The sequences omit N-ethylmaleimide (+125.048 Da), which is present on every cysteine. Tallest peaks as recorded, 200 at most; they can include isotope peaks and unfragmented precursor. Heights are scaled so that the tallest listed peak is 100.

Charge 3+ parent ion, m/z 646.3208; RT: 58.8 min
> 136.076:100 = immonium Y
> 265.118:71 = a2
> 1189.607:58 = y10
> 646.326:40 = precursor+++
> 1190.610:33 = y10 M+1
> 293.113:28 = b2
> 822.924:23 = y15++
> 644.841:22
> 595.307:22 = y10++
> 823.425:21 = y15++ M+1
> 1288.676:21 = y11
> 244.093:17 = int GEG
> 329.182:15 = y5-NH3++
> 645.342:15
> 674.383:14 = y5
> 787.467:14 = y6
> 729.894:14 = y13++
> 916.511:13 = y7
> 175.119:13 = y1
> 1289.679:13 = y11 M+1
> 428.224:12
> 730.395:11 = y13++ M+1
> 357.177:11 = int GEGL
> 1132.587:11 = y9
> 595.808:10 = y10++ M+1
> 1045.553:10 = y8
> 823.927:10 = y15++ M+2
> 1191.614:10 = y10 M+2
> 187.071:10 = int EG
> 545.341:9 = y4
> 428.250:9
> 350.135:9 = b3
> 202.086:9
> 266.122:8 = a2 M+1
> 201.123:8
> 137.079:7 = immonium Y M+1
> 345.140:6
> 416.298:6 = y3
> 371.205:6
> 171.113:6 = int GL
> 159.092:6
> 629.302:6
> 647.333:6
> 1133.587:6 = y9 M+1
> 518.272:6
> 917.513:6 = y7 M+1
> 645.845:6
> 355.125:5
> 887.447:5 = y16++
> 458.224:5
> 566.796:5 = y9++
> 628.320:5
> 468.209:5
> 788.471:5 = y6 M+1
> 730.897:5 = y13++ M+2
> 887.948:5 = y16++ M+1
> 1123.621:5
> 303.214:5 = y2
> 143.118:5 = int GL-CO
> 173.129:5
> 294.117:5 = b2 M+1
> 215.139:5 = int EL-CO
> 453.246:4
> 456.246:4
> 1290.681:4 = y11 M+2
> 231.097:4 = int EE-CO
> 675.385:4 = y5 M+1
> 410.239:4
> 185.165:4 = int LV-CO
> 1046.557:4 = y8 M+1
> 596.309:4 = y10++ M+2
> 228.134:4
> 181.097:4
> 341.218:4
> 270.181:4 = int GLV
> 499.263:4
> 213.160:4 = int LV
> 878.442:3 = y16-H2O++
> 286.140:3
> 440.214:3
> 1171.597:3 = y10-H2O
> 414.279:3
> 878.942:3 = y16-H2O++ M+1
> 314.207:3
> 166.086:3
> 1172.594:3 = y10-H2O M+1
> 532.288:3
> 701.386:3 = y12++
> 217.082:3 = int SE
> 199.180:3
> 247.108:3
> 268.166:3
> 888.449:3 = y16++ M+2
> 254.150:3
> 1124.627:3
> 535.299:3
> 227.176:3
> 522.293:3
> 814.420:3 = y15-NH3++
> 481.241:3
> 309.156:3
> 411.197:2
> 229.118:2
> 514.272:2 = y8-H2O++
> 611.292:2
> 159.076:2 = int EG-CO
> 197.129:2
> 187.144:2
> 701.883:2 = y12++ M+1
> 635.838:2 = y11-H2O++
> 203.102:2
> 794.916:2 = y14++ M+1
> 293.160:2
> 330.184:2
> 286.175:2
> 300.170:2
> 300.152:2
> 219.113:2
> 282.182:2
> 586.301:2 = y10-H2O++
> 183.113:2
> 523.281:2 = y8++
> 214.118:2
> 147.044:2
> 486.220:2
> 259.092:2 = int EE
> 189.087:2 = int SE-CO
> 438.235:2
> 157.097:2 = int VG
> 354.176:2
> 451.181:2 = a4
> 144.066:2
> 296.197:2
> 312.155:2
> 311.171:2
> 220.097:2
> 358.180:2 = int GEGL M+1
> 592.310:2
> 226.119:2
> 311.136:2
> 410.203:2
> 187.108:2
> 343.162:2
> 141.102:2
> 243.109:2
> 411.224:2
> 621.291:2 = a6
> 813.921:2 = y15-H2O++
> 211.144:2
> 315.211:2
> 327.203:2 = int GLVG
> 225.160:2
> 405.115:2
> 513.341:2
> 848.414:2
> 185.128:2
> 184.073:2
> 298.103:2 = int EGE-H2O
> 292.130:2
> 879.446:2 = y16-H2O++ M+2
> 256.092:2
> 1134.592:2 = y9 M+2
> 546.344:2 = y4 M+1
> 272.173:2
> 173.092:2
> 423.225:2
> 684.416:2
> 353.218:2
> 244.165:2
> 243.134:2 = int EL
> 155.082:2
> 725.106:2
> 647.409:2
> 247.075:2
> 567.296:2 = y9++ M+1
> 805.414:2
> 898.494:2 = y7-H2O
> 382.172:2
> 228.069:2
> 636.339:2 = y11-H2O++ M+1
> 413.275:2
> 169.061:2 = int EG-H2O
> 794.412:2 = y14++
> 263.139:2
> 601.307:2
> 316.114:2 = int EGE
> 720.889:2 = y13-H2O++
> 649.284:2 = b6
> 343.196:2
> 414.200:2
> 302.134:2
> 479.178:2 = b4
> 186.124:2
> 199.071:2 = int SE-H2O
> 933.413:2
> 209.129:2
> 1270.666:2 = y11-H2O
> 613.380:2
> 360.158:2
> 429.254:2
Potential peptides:
1. YEGEGLVGSEELEELKR: 99%
Chemical formula: C83H133N21O32; Precursor error: -1.0 ppm; Cleavages seen: 16 of 16; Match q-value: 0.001; Organism: Caenorhabditis elegans; Neutral mass: 1935.941 Da; Residues whose order the peaks leave open: none

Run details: The specimen is from Caenorhabditis elegans. The sample: material: whole worms; genotype: wild type; time: day 5 of adulthood; extract: diGly (K-ε-GG) peptide enrichment; treatment: vector RNAi (control). Digestion: trypsin. Acquisition: HCD on Q Exactive HF.